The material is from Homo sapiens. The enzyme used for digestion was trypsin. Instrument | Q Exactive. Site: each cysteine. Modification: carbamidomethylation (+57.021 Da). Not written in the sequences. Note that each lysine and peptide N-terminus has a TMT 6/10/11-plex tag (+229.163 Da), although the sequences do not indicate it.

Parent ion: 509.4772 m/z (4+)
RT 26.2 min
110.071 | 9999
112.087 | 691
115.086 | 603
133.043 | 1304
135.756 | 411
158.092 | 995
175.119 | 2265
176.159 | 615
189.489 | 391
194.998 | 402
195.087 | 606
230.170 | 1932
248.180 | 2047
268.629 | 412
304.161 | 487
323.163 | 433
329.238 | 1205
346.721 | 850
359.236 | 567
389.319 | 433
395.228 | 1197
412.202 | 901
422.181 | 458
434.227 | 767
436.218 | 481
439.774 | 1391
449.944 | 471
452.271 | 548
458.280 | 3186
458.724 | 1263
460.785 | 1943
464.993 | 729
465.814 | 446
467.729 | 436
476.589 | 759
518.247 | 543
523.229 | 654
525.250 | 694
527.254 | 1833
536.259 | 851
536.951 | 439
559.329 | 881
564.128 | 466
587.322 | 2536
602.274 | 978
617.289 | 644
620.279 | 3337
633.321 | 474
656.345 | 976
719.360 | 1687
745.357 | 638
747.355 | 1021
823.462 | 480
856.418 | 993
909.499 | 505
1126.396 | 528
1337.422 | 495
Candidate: VEECHHGRT[Phospho]PTCSR
Confidence: very strong, 99%
PTMs: phosphorylation on T9
Molecular formula: C75[13C]4H129N27[15N]O29PS2
Precursor error: +1.6 ppm
Share of listed intensity explained: 60%
Backbone bonds with an ion: 9 of 13
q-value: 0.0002
Observed mass: 2033.880 Da
Residues whose order the peaks leave open: H5-R8, C12-S13
Matched peaks: y(1) +R at 175.119; y(3) +CS at 422.181; y(4) +T at 523.229; y(5) +P at 620.279; b(1) +V at 329.238; b(2) +E at 458.280; b(3) +E at 587.322; b(4) +C at 747.355; b(8)^3+ at 412.202; y(1)-NH3 at 158.092; y(5)-H2O at 602.274; y(8)-H3PO4^2+ at 458.724; y(9)-H3PO4^2+ at 527.254; a(3) at 559.329; a(4) at 719.360; int(HG) at 195.087; H immonium at 110.071; R-NH3 immonium at 112.087; C(cam) immonium at 133.043; cleaved tag at 230.170